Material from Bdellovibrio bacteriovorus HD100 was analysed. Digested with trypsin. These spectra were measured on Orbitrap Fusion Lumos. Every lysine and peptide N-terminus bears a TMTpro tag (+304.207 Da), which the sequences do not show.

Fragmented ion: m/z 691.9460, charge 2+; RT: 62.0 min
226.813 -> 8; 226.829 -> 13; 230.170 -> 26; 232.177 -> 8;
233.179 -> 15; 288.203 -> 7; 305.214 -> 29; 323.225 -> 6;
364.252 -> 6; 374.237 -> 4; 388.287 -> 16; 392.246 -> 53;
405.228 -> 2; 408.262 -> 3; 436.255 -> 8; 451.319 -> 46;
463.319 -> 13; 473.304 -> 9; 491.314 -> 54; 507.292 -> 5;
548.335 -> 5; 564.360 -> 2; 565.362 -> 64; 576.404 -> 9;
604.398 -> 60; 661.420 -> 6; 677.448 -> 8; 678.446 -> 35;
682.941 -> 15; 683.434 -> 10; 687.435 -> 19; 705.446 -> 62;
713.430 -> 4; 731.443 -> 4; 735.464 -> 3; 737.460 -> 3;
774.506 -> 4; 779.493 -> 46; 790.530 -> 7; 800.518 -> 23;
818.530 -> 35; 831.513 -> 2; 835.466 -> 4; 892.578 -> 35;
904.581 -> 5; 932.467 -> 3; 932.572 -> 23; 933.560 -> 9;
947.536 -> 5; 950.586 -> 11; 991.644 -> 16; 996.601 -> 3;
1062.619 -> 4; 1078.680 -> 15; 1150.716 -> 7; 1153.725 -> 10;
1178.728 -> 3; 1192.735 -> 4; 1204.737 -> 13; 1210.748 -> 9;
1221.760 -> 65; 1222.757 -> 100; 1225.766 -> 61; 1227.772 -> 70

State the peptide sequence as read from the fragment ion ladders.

Precursor m/z 691.9460 at 2+ works out to 1381.877 Da neutral mass.

Start at 19.018 (water plus a proton) and follow the y series from the C-terminus:
y1 451.319: +432.301 = K(+304.21)
y2 565.362: +114.043 = N
y3 678.446: +113.084 = L/I
y4 779.493: +101.047 = T
y5 892.578: +113.085 = L/I
y6 991.644: +99.066 = V
Intact peptide (MH+) less the final y ion: 391.24 = S with the terminal +304.21

From a start of one proton (1.007), the b ions read from the N-terminal end:
b1 392.246: +391.239 = S with the terminal +304.21
b2 491.314: +99.068 = V
b3 604.398: +113.084 = L/I
b4 705.446: +101.048 = T
b5 818.530: +113.084 = L/I
b6 932.572: +114.042 = N
Step from the last b ion to MH+ less water: 432.30 = K(+304.21)

The sequence assigned to this spectrum is SVLTINK, and its computed mass is 1381.879 Da. The ladders do not distinguish L from I.

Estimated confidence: near certain, 99%
Fragment assignments:
whole tag 305.214
a_1 364.252
b_1 392.246
y_1 451.319
a_2 463.319
b_2-H2O 473.304
b_2 491.314
y_2-NH3 548.335
y_2 565.362
a_3 576.404
b_3 604.398
y_3-NH3 661.420
a_4 677.448
y_3 678.446
parent-H2O^2 682.941
parent-NH3^2 683.434
b_4-H2O 687.435
b_4 705.446
y_4 779.493
a_5 790.530
b_5-H2O 800.518
b_5 818.530
y_5 892.578
a_6 904.581
b_6 932.572
y_6 991.644